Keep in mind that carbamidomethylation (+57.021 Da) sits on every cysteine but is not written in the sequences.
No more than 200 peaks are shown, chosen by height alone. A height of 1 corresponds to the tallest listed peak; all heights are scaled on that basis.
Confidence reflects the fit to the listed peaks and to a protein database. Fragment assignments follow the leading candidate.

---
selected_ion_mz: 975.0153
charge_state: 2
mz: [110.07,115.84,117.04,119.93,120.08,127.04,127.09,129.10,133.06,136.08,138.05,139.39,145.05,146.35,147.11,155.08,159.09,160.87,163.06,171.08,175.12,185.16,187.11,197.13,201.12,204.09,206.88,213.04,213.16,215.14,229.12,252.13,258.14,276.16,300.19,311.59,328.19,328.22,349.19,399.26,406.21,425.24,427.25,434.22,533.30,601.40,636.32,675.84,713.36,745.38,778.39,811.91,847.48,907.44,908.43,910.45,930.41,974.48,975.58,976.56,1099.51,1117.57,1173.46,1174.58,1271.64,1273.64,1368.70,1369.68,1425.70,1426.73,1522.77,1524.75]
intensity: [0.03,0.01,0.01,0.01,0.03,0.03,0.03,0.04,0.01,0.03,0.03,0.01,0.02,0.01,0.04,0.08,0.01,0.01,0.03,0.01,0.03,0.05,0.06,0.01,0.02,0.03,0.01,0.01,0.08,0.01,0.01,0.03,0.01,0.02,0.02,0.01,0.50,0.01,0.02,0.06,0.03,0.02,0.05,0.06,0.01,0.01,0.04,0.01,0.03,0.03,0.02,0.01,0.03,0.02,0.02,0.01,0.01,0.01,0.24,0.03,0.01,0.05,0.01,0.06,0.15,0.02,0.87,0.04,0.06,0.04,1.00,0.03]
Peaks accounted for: y1 147.11, y2 276.16, y4 434.22, y5 533.30, y8 778.39, y9 907.44, y11 1117.57, y12 1174.58, y13 1271.64, y13++ 636.32, y14 1368.70, y15 1425.70, y15++ 713.36, y16 1522.77, b2 213.16, b3 328.19, b4 427.25, y1-H2O 129.10, y2-H2O 258.14, y14-H2O++ 675.84, a2 185.16, a3 300.19, a4 399.26, internal-PG-CO 127.09, internal-PG 155.08, internal-SV 187.11, internal-VP 197.13, internal-LD-CO 201.12, internal-LD 229.12, internal-PGP 252.13, internal-PGPP 349.19, internal-PGPPG 406.21, internal-LDVP 425.24
Rank 1: VLDVPGPPGPIEASSVSAEK (very strong, 99%)
PTMs: none
Molecular formula: C86H141N21O30
Intensity explained: 79%
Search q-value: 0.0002
Species: Danio rerio
Precursor neutral mass: 1948.016 Da
Order taken from the database: V1-L2, P10-I11, A13-S15, S17-A18

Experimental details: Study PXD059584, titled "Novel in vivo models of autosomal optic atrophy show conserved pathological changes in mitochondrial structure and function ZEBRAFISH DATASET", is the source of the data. The biological source of the sample is Danio rerio. Recorded for this sample: material: larval heads. Proteins were cut into peptides with trypsin. MS/MS acquired on Q Exactive. Multiply charged fragments may be listed at their singly charged m/z, since the data were charge-deconvoluted.